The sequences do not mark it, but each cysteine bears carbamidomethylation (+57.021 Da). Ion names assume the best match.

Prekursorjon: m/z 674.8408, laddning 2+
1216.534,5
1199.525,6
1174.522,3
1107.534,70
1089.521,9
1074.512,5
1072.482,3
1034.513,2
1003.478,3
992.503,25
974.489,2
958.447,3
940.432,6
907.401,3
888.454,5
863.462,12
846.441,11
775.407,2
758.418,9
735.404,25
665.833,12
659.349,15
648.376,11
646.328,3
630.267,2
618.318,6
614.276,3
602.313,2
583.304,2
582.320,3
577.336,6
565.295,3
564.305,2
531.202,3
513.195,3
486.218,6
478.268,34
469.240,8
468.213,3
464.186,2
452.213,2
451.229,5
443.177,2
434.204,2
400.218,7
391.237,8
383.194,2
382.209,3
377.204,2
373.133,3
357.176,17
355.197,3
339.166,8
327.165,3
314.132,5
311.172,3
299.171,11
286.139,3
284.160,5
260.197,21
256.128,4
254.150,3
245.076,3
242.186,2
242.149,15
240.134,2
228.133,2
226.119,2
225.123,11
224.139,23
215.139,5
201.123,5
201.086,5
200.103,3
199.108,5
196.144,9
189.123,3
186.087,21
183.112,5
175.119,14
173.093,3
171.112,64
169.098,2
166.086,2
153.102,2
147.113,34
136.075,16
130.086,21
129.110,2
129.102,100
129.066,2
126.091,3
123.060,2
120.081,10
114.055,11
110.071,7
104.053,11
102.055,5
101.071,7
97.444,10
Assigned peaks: 147.113 -> y1 | 260.197 -> y2 | 391.237 -> y3 | 478.268 -> y4 | 577.336 -> y5 | 648.376 -> y6 | 735.404 -> y7 | 863.462 -> y8 | 992.503 -> y9 | 1107.534 -> y10 | 618.318 -> y11^2+ | 114.055 -> b1 | 242.149 -> b2 | 357.176 -> b3 | 486.218 -> b4 | 614.276 -> b5 | 958.447 -> b9 | 129.102 -> y1-H2O | 130.086 -> y1-NH3 | 242.186 -> y2-H2O | 846.441 -> y8-NH3 | 974.489 -> y9-H2O | 1089.521 -> y10-H2O | 224.139 -> b2-H2O | 225.123 -> b2-NH3 | 339.166 -> b3-H2O | 940.432 -> b9-H2O | 665.833 -> parent-H2O^2+ | 171.112 -> int(AV) | 245.076 -> int(DE) | 373.133 -> int(DEQ) | 101.071 -> imm(Q) | 102.055 -> imm(E) | 104.053 -> imm(M)
Candidates, best first:
#1 (+42.01)-AKDEQSAVSMLK	85%
#2 something else	15%
Modifications: acetylation on the N-terminus; Molecular formula: C56H97N15O21S; Theoretical neutral mass: 1347.6704 Da; Mass error: -2.5 ppm; Bond coverage: 11 of 11; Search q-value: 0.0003; Protein match: Spectrin beta chain, non-erythrocytic 1 (Sptbn1, Q62261); Taxon: Mus musculus; Observed mass: 1347.667 Da; Residues whose order the peaks leave open: none

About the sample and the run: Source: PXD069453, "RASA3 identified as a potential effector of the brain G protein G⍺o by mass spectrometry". The material is from Mus musculus. The sample: material: whole brain lysate immunoprecipitate; treatment: anti-Gαo IP, GTPγS; dose: 100 µM nucleotide; extract: gel plug in-gel tryptic digest. Enzyme: trypsin. Measured on Q Exactive Plus (HCD).